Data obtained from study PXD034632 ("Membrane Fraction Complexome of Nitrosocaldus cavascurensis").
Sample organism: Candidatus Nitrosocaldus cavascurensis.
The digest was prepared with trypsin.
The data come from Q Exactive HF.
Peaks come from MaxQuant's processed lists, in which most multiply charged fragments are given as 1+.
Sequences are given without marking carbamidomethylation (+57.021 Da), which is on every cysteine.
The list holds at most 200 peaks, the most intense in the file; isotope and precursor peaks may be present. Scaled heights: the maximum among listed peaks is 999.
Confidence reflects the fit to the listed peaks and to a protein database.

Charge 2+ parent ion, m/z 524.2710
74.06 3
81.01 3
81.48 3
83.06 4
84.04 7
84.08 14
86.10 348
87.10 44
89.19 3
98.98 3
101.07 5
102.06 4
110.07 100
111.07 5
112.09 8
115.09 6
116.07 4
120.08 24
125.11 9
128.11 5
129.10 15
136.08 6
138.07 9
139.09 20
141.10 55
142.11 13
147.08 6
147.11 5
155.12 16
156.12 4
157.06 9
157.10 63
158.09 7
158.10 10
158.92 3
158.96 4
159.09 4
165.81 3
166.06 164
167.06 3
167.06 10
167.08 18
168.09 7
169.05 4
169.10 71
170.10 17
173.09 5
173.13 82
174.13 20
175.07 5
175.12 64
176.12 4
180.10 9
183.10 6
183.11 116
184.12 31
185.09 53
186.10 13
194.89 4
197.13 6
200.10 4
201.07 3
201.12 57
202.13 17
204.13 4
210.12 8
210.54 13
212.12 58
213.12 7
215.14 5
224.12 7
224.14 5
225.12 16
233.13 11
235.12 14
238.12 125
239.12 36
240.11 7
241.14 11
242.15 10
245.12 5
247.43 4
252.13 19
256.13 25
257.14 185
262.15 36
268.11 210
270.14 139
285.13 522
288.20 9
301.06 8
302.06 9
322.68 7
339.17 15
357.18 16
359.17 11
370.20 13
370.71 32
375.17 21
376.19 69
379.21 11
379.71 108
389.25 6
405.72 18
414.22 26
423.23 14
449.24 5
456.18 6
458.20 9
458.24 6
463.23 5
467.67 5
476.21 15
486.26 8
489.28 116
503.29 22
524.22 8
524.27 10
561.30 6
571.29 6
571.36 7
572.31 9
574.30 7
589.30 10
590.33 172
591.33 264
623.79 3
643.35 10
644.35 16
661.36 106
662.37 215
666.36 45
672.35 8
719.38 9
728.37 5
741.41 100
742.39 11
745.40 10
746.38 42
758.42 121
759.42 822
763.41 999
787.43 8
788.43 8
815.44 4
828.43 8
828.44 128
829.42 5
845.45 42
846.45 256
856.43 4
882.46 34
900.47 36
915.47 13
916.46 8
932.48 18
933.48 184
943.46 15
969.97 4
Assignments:
y1 +R: 175.12
y2 +L: 288.20
y3 +T: 389.25
y4 +N: 503.29
y5 +Y: 666.36
y6 +P: 763.41
y7 +H: 900.47
b2 +FH: 285.13
y1-NH3: 158.09
y4-NH3: 486.26
y6-H2O: 745.40
y6-NH3: 746.38
y7-H2O: 882.46
a2: 257.14
precursor++: 524.27
internal PYN: 375.17
internal PYNT: 476.21
internal PYNTL: 589.30
T immonium: 74.06
L/I immonium: 86.10
H immonium: 110.07
R-NH3 immonium: 112.09
F immonium: 120.08
Y immonium: 136.08
L/I immonium M+1: 87.10
H immonium M+1: 111.07
y1 M+1: 176.12
ID: FHPYNTLR, probability 99%
Chemical formula: C49H70N14O12; Monoisotopic mass: 1046.5298 Da; Precursor error: -2.2 ppm; Intensity explained: 34%; Bond coverage: 7 of 7; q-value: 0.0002; Taxon: Candidatus Nitrosocaldus; Residues whose order the peaks leave open: none